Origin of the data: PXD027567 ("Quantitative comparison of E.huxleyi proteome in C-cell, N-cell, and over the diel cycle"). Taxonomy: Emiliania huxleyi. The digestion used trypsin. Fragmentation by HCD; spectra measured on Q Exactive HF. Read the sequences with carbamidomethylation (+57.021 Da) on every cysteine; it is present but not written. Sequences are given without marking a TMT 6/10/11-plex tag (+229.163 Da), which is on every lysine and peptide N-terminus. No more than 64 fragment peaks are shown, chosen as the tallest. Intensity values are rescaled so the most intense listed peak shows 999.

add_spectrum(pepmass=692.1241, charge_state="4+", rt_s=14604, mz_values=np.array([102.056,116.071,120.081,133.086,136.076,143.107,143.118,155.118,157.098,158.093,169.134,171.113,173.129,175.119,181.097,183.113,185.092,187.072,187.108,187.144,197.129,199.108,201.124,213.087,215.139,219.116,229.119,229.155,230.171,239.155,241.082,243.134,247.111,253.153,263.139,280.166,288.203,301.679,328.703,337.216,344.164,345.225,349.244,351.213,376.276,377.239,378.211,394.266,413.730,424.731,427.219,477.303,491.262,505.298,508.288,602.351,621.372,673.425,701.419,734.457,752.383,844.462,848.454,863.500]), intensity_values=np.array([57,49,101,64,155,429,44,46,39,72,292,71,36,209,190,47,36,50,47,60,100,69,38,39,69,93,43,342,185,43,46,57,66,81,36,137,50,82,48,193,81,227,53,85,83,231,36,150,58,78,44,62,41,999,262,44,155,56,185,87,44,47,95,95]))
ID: FQPVM[Oxidation]VGEPTVEETIEILYGLR 0.99
Mods: oxidation on M5 | Bond coverage: 12 of 21 | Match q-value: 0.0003 | Precursor neutral mass: 2764.467 Da | Order taken from the database: V6-I15
Identified fragments: 102.056 -> immonium E; 120.081 -> immonium F; 136.076 -> immonium Y; 143.118 -> int(GL-CO); 157.098 -> int(VG); 158.093 -> y1-NH3; 169.134 -> int(PV-CO); 171.113 -> int(GL); 173.129 -> int(TV-CO); 175.119 -> y1; 181.097 -> int(PT-H2O); 183.113 -> int(TV-H2O); 187.072 -> int(GE); 187.144 -> int(TI-CO); 197.129 -> int(PV); 199.108 -> int(PT); 201.124 -> int(TV); 215.139 -> int(TI); 219.116 -> int(VM[Oxidation]-CO); 229.119 -> int(VE); 230.171 -> cleaved tag; 243.134 -> int(IE); 247.111 -> int(VM[Oxidation]); 288.203 -> y2; 344.164 -> int(PVM[Oxidation]); 345.225 -> y3; 349.244 -> a1; 377.239 -> b1; 427.219 -> int(EPTV); 477.303 -> a2; 491.262 -> y4-NH3; 505.298 -> b2; 508.288 -> y4; 602.351 -> b3; 621.372 -> y5; 673.425 -> a4; 701.419 -> b4; 734.457 -> y6; 848.454 -> b5; 863.500 -> y7